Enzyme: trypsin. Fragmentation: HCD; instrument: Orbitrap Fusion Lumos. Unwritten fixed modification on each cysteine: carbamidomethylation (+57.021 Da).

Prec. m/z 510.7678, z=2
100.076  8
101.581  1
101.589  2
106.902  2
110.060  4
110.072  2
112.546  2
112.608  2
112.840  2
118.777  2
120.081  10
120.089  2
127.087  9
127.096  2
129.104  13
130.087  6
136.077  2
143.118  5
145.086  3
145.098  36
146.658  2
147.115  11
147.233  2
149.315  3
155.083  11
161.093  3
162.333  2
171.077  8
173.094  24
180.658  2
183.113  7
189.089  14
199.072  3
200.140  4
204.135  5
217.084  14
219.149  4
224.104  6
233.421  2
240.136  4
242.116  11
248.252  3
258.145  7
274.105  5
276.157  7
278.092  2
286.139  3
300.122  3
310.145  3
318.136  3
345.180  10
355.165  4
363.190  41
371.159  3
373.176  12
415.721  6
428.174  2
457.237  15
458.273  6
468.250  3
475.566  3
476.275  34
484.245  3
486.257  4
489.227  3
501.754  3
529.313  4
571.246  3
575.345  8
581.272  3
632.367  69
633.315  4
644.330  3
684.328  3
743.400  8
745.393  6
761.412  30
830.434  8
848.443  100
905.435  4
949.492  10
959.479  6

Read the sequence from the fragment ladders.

The precursor sits at m/z 510.7678 with charge 2+, so the neutral mass is 1019.521 Da.

Starting from water plus a proton (19.018), the y series reads from the C-terminus:
y1 147.115: +128.097 = K
y2 276.157: +129.042 = E
y3 363.190: +87.033 = S
y4 476.275: +113.085 = L/I
y5 575.345: +99.070 = V
y6 632.367: +57.022 = G
y7 761.412: +129.045 = E
y8 848.443: +87.031 = S
y9 949.492: +101.049 = T
From the last y ion to the whole peptide (MH+): 71.04 = A

Sequence matched: ATSEGVISEK (theoretical mass 1019.514 Da). The steps do not tell L from I, so the letters chosen there are not shown by the ladders.

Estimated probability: 99%
Assigned peaks:
* 848.443 = y8
* 632.367 = y6
* 363.190 = y3
* 145.098 = a2
* 476.275 = y4
* 761.412 = y7
* 173.094 = b2
* 217.084 = internal-SE
* 189.089 = internal-TS
* 129.104 = y1-H2O
* 373.176 = internal-SEGV
* 147.115 = y1
* 155.083 = b2-H2O
* 242.116 = b3-H2O
* 345.180 = y3-H2O
* 949.492 = y9
* 830.434 = y8-H2O
* 171.077 = internal-TS-H2O
* 575.345 = y5
* 743.400 = y7-H2O
* 276.157 = y2
* 258.145 = y2-H2O
* 415.721 = y8-H2O(2+)
* 130.087 = y1-NH3
* 274.105 = internal-SEG
* 161.093 = internal-TS-CO
* 199.072 = internal-SE-H2O
* 371.159 = b4-H2O